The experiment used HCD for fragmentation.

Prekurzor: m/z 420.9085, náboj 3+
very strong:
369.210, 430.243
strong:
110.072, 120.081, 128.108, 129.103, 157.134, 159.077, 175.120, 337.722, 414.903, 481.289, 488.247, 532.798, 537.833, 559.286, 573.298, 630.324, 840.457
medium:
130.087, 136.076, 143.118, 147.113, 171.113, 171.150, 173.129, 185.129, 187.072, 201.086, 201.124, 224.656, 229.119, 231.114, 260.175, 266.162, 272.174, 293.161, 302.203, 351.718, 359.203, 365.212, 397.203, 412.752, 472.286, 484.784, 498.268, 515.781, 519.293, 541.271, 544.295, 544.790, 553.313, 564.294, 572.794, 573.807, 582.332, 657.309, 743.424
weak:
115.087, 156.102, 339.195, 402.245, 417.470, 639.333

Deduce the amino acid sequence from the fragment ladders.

The precursor at m/z 420.9085, charge 3+, has a neutral mass of 1259.704 Da.

y ions, from the C-terminus, starting at water plus a proton (19.018):
y1 175.120: +156.102 = R
y2 272.174: +97.054 = P
y4 430.243: +158.069 = a gap consistent with A + S, or G + T
y5 559.286: +129.043 = E
y6 630.324: +71.038 = A
y8 840.457: +210.133 = a gap consistent with L/I + P
The gap from the last y ion to the whole peptide (MH+) is 420.25, which corresponds to residues left unassigned

b-ion ladder, read starting at the N-terminus, from a single proton (1.007):
b1 156.102: +155.095 = L/I with the terminal +42.01
b2 293.161: +137.059 = H

b 293.161 plus y 840.457 differs from the neutral mass plus two protons by 128.10 = K

The steps fix [Acetyl]-LHK<gap 210.133>AE<gap 158.069>PR, where a mass stands for residues that they leave open. Leu and Ile weigh the same, so both are written L.

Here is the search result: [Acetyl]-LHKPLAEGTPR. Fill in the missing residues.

Gap 210.133 -> PL (210.137)
Gap 158.069 -> GT (158.069)
Peptide mass: 1259.699 Da (calculated).

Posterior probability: 99%
Peak labels: 175.120 y1; 272.174 y2; 430.243 y4; 559.286 y5; 630.324 y6; 840.457 y8; 484.784 y9++; 553.313 y10++; 369.210 y10+++; 156.102 b1; 293.161 b2; 351.718 b6++; 541.271 y5-H2O; 544.790 y10-NH3++; 128.108 a1; 414.903 precursor-H2O+++; 110.072 H immonium